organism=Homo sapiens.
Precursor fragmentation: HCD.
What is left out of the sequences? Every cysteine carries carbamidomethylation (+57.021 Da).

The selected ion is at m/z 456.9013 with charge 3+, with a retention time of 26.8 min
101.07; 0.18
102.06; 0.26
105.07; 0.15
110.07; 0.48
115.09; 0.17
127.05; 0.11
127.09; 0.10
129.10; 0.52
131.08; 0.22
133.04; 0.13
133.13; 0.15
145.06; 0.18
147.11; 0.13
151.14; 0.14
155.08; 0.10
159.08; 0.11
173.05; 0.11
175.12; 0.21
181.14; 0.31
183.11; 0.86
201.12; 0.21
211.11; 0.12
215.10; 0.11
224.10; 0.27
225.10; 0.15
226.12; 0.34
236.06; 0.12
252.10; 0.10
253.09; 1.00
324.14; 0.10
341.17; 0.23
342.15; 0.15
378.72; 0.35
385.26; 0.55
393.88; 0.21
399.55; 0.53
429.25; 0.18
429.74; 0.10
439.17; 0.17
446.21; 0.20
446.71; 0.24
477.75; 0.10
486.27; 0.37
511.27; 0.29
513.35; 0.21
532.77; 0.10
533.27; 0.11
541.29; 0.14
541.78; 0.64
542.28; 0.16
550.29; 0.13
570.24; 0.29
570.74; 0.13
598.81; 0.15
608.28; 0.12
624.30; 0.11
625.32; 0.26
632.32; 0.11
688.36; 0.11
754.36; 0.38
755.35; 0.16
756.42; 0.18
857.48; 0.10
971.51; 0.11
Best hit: DGPQNTGADKPLR
ID confidence: 0.99
Lower-ranked matches: none found
PTMs: none; Elemental formula: C56H93N19O21; Theoretical neutral mass: 1367.6793 Da; Matched intensity: 31%; Bonds covered: 8 of 12; Taxon: Homo sapiens; Measured neutral mass: 1367.682 Da
Assigned peaks: y1 (175.12); y3 (385.26); y4 (513.35); y7 (756.42); y7(2+) (378.72); y8 (857.48); y8(2+) (429.25); y9 (971.51); y9(2+) (486.27); y10(2+) (550.29); y11(2+) (598.81); y11(3+) (399.55); b2 (173.05); y9-NH3(2+) (477.75); y10-H2O(2+) (541.29); y10-NH3(2+) (541.78); b3-H2O (252.10); a2 (145.06); immonium Q (101.07)